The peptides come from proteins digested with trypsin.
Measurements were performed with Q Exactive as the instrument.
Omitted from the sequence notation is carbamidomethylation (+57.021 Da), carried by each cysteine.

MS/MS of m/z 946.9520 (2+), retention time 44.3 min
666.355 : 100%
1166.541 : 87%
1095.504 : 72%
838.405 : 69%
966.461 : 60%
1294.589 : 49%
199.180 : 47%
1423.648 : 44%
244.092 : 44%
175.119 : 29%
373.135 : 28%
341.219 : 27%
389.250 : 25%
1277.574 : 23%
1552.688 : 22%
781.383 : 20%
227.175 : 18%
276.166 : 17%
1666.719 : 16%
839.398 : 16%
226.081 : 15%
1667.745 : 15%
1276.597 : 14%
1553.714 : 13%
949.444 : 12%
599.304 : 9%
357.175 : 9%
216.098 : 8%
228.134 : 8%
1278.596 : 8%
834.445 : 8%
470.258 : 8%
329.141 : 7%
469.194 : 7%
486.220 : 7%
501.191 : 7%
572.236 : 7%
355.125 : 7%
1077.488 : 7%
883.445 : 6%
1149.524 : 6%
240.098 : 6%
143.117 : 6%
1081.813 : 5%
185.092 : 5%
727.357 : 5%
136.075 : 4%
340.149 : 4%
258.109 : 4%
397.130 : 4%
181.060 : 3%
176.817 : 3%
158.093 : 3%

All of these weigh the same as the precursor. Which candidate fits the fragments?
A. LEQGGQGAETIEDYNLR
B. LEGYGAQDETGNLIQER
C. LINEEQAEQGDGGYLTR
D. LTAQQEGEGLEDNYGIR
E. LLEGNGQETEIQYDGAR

C fits best.

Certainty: 0.99
Peak annotations: 175.119 [y(1)] | 276.166 [y(2)] | 389.250 [y(3)] | 666.355 [y(6)] | 781.383 [y(7)] | 838.405 [y(8)] | 966.461 [y(9)] | 1095.504 [y(10)] | 1166.541 [y(11)] | 1294.589 [y(12)] | 1423.648 [y(13)] | 1552.688 [y(14)] | 1666.719 [y(15)] | 227.175 [b(2)] | 341.219 [b(3)] | 470.258 [b(4)] | 599.304 [b(5)] | 727.357 [b(6)] | 158.093 [y(1)-NH3] | 949.444 [y(9)-NH3] | 1077.488 [y(10)-H2O] | 1149.524 [y(11)-NH3] | 1276.597 [y(12)-H2O] | 1277.574 [y(12)-NH3] | 199.180 [a(2)] | 216.098 [int. NE-CO] | 226.081 [int. NE-H2O] | 228.134 [int. IN] | 240.098 [int. EQ-H2O] | 244.092 [int. NE] | 258.109 [int. EQ] | 355.125 [int. NEE-H2O] | 357.175 [int. INE] | 373.135 [int. NEE] | 486.220 [int. INEE] | 501.191 [int. NEEQ] | 136.075 [imm Y]